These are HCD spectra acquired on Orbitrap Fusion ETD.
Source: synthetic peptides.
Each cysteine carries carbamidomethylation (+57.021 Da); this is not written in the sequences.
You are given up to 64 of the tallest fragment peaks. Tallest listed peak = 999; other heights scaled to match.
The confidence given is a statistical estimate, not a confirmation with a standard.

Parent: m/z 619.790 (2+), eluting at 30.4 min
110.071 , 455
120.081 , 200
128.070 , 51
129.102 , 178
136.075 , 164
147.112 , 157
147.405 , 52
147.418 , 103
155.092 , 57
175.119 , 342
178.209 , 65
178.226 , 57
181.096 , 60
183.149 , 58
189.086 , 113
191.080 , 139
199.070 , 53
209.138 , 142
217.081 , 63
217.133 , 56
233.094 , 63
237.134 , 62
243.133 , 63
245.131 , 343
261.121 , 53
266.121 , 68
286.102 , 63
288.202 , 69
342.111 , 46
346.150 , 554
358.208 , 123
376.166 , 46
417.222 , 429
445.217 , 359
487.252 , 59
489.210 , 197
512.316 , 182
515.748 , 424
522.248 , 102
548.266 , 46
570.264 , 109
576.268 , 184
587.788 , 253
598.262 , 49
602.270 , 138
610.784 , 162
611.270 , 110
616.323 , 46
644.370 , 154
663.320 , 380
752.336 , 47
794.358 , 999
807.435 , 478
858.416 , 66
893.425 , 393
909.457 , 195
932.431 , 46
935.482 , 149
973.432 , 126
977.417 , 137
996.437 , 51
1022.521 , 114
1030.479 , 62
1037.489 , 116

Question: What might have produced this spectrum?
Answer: [-17.0265]-QPHVMSQWSR
Estimated confidence: 99%

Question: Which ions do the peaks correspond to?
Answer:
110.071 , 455 [imm(H)]
120.081 , 200 [none]
128.070 , 51 [none]
129.102 , 178 [none]
136.075 , 164 [none]
147.112 , 157 [none]
147.405 , 52 [none]
147.418 , 103 [none]
155.092 , 57 [none]
175.119 , 342 [y1]
178.209 , 65 [none]
178.226 , 57 [none]
181.096 , 60 [a2]
183.149 , 58 [none]
189.086 , 113 [none]
191.080 , 139 [b2-18]
199.070 , 53 [none]
209.138 , 142 [int. HV-28]
217.081 , 63 [none]
217.133 , 56 [none]
233.094 , 63 [none]
237.134 , 62 [int. HV]
243.133 , 63 [none]
245.131 , 343 [y2-17]
261.121 , 53 [none]
266.121 , 68 [none]
286.102 , 63 [none]
288.202 , 69 [none]
342.111 , 46 [none]
346.150 , 554 [b3]
358.208 , 123 [none]
376.166 , 46 [none]
417.222 , 429 [a4]
445.217 , 359 [b4]
487.252 , 59 [none]
489.210 , 197 [b8^2]
512.316 , 182 [none]
515.748 , 424 [y8^2]
522.248 , 102 [none]
548.266 , 46 [a5]
570.264 , 109 [none]
576.268 , 184 [b5]
587.788 , 253 [none]
598.262 , 49 [none]
602.270 , 138 [none]
610.784 , 162 [p-18^2]
611.270 , 110 [p-17^2]
616.323 , 46 [none]
644.370 , 154 [none]
663.320 , 380 [y5]
752.336 , 47 [none]
794.358 , 999 [y6]
807.435 , 478 [none]
858.416 , 66 [none]
893.425 , 393 [y7]
909.457 , 195 [none]
932.431 , 46 [none]
935.482 , 149 [none]
973.432 , 126 [none]
977.417 , 137 [b8]
996.437 , 51 [none]
1022.521 , 114 [none]
1030.479 , 62 [y8]
1037.489 , 116 [none]
Probable second peptide in the scan: DTSQYNLEIR, 2+, precursor 619.80. Ions: 217.08 = b2 | 288.20 = y2 | 644.37 = y5 | 807.44 = y6 | 935.48 = y7 | 1022.52 = y8